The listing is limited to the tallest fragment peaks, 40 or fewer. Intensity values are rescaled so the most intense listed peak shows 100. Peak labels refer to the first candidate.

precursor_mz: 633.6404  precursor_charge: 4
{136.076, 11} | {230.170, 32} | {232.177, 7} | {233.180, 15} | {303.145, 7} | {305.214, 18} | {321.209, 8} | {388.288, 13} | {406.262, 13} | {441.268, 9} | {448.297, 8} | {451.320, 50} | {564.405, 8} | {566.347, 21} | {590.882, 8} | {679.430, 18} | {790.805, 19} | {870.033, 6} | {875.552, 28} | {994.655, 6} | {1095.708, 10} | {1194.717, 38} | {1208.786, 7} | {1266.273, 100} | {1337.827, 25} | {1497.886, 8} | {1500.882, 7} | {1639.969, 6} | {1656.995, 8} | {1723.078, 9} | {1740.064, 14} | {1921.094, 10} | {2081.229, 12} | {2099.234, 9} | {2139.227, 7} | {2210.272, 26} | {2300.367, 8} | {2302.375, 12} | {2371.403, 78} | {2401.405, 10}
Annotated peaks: 451.320 -> y1 | 566.347 -> y2 | 679.430 -> y3 | 875.552 -> y5 | 1194.717 -> y7 | 406.262 -> b1 | 448.297 -> b3^2 | 994.655 -> b4 | 1095.708 -> b5 | 1208.786 -> b6 | 1337.827 -> b7 | 1500.882 -> b8 | 1656.995 -> b9 | 2081.229 -> b13 | 1639.969 -> b9-NH3 | 1266.273 -> precursor^2 | 136.076 -> imm. Y | 305.214 -> cleaved tag
First choice: [TMTpro]-TGK[TMTpro]VTLEYRPVIDK[TMTpro] (very strong)
Formula: C97[13C]21H198N22[15N]6O31 | Monoisotopic mass: 2530.5304 Da | Error: +0.8 ppm | Backbone bonds with an ion: 11 of 13 | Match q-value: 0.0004 | Source protein: Succinate dehydrogenase [ubiquinone] flavoprotein subunit, mitochondrial (Sdha, Q8K2B3) | Residues: 634-647 | Stretches of unproven order: G2-K3, P10-V11

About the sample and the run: Species of origin: Mus musculus. The sample: strain: C57BL/6J; genotype: wild type; mixed in run: ages 6, 15, 24 and 30 months. Digest: trypsin. These spectra were measured on Orbitrap Fusion Lumos.